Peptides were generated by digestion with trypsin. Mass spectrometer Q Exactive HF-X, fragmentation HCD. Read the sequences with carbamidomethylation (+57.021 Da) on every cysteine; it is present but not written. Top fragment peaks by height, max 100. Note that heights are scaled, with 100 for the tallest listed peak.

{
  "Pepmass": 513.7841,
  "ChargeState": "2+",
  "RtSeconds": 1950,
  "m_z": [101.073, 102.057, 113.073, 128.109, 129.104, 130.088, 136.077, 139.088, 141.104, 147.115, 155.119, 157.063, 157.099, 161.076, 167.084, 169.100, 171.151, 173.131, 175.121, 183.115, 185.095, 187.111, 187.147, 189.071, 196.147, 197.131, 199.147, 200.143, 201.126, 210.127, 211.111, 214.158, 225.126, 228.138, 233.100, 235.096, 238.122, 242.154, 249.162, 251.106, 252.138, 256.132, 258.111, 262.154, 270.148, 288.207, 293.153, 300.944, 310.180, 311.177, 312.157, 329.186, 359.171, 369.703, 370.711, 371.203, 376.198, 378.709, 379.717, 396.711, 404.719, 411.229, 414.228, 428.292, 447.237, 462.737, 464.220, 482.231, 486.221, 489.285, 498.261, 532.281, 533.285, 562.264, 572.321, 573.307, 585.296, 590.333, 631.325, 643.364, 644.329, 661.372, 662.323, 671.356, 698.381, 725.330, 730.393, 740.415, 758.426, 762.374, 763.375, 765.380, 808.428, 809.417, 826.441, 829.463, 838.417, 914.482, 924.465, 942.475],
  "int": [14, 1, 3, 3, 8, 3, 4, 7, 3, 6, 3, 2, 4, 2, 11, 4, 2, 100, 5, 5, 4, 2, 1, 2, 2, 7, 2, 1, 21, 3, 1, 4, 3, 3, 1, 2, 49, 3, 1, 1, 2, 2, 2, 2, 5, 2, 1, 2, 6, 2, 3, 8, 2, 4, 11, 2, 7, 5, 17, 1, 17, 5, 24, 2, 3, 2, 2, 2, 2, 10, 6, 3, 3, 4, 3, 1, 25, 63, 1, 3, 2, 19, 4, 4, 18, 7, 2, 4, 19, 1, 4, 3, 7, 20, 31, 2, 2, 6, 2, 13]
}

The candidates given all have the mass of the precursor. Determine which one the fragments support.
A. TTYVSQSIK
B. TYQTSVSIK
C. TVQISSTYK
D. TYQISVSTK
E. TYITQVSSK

C; TVQISSTYK.

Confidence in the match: 99%
Annotation: 147.115 (y1); 310.180 (y2); 411.229 (y3); 498.261 (y4); 585.296 (y5); 293.153 (y5²⁺); 698.381 (y6); 826.441 (y7); 201.126 (b2); 329.186 (b3); 129.104 (y1-H2O); 130.088 (y1-NH3); 808.428 (y7-H2O); 809.417 (y7-NH3); 404.719 (y7-H2O²⁺); 183.115 (b2-H2O); 311.177 (b3-H2O); 312.157 (b3-NH3); 173.131 (a2); 101.073 (imm. Q); 136.077 (imm. Y)